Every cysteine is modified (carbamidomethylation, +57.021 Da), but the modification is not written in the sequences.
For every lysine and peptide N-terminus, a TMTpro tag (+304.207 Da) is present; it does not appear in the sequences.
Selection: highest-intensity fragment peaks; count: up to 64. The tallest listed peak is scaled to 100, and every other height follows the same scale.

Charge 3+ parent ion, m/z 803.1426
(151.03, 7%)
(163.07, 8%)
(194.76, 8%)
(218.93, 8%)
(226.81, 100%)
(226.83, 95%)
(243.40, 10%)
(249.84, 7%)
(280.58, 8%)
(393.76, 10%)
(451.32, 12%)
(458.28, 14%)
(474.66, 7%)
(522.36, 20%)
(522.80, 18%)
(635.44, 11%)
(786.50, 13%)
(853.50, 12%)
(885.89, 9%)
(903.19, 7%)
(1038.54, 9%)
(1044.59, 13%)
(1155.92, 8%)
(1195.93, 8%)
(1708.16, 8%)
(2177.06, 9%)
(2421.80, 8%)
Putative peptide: TPVLAEELAVNLM(ox)AIAK
How sure: 90%
Modifications: oxidation on M13 | Formula: C96[13C]14H189N21[15N]4O31S | Calculated mass: 2406.4053 Da | Intensity explained: 18% | Bond coverage: 6 of 16 | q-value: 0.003 | Source protein: thymidine phosphorylase (pdp, Q6MGR7) | Location: 212-228 | Measured neutral mass: 2406.406 Da | Stretches of unproven order: T1-A5, L8-L12, M13-A14
Ion assignments:
m/z 451.32: y1
m/z 522.36: y2
m/z 635.44: y3
m/z 786.50: b5
m/z 853.50: y5
m/z 1044.59: b7

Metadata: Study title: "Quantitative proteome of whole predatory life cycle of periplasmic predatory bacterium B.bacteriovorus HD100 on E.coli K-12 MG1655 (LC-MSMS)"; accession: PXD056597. The sample material stems from Bdellovibrio bacteriovorus HD100. Experimental condition: strain: HD100 and K-12 MG1655; material: cell pellet; genotype: wild type; medium: Ca/HEPES buffer. The proteins had been digested by trypsin. These spectra were measured on Orbitrap Fusion Lumos.